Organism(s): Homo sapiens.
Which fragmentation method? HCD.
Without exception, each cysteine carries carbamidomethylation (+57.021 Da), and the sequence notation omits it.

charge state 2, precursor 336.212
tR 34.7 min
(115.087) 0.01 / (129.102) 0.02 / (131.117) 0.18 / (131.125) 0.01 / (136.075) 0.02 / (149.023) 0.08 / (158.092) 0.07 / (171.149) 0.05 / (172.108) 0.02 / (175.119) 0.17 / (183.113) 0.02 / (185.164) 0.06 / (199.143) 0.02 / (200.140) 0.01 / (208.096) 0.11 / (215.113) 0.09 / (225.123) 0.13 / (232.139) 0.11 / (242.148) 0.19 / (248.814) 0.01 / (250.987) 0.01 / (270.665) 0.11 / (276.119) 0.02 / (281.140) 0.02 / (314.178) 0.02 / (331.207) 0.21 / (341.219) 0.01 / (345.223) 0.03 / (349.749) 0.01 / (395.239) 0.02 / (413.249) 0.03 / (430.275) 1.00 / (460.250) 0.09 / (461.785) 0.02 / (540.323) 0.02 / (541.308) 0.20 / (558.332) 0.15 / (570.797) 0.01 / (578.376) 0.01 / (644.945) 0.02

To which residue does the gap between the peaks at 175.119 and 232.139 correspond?
The two peaks differ by 57.020; this matches glycine (G), residue mass 57.021.

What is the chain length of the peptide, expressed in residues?
6 amino acid residues.

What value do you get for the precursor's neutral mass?
670.409 Da, the result of (m/z minus 1.00728) times 2.

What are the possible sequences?
LQVVGR
Match probability: 99%
Other possibilities: none

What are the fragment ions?
430.275  y4
331.207  y3
541.308  y5-NH3
242.148  b2
175.119  y1
558.332  y5
225.123  b2-NH3
232.139  y2
215.113  y2-NH3
158.092  y1-NH3
171.149  internal-VV-CO
413.249  y4-NH3
199.143  internal-VV
314.178  y3-NH3
341.219  b3

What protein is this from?
Acyl-coenzyme A oxidase-like protein (ACOXL, Q9NUZ1), residues 382 to 387; number of other genes with the same peptide: 1.

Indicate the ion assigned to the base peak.
The m/z 430.275 peak is y4, meaning the last 4 residues (VVGR), charge 1+.

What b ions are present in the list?
b2 and b3.

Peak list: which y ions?
y1, y2, y3, y4 and y5.